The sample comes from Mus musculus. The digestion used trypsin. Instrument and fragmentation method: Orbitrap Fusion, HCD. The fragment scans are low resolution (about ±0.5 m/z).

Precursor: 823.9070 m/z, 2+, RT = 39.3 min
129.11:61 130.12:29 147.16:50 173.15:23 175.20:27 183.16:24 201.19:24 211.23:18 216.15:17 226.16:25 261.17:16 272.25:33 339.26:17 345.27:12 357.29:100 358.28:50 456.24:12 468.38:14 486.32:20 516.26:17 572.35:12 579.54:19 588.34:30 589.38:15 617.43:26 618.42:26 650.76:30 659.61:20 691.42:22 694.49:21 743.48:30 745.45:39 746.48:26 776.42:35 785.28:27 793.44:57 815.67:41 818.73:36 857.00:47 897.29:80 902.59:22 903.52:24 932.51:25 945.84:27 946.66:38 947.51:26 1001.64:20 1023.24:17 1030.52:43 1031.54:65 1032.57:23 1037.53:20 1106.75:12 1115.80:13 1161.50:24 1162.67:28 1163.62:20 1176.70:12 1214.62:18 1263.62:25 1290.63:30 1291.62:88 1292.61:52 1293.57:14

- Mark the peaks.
  y1+ 147.16; y3+ 357.29; y5+ 617.43; y8+ 902.59; y12++ 659.61; b7+ 745.45; b10+ 1030.52; b12+ 1290.63; b13++ 694.49; y1-H2O+ 129.11; y3-H2O+ 339.26; b4-H2O+ or y4-H2O+ 468.38; b4+ or y4+ 486.32; y11+ or b11+ 1161.50

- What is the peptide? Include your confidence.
  TLDRSGDLGDMEPLK [99%]